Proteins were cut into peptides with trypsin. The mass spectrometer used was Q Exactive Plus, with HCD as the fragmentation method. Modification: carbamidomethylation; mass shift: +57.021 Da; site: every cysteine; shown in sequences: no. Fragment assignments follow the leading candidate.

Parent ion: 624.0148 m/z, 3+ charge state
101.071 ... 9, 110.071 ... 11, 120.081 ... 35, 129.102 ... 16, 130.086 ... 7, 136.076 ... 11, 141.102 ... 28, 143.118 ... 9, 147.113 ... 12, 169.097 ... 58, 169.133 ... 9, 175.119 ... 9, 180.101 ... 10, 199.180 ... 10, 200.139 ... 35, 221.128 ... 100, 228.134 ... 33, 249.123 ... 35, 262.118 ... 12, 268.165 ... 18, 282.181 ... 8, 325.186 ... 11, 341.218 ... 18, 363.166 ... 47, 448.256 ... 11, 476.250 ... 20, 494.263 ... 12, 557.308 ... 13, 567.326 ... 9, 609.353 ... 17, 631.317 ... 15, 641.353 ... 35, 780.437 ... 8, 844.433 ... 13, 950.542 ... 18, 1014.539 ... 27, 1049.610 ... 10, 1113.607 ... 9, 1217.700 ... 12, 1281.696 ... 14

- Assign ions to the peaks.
  147.113 (y1 +K) | 494.263 (y4 +SM(ox)L) | 631.317 (y5 +H) | 844.433 (y7 +NV) | 1014.539 (y9 +GL) | 1113.607 (y10 +V) | 557.308 (y10++) | 1281.696 (y12 +PA) | 641.353 (y12++) | 249.123 (b2 +TF) | 363.166 (b3 +N) | 476.250 (b4 +L) | 129.102 (y1-H2O) | 130.086 (y1-NH3) | 567.326 (y5-CH4SO) | 780.437 (y7-CH4SO) | 950.542 (y9-CH4SO) | 1049.610 (y10-CH4SO) | 1217.700 (y12-CH4SO) | 609.353 (y12-CH4SO++) | 221.128 (a2) | 448.256 (a4) | 141.102 (int(PA-CO)) | 169.097 (int(PA)) | 200.139 (int(NL-CO)) | 228.134 (int(NL)) | 262.118 (int(FN)) | 268.165 (int(PAV)) | 282.181 (int(IPA)) | 325.186 (int(PAVG)) | 341.218 (int(NLI)) | 110.071 (Imm-H) | 120.081 (Imm-F)

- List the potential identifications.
  TFNLIPAVGLNVHSM(ox)LK (0.99)

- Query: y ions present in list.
  y1, y4, y5, y7, y9, y10 and y12.

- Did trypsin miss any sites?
  Count: 0.

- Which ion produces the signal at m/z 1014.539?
  Peak at m/z 1014.539, assigned y9: the last 9 residues (GLNVHSMLK), charge 1+.

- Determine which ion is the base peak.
  The m/z 221.128 peak is a2, meaning the first 2 residues (TF), charge 1+, minus CO.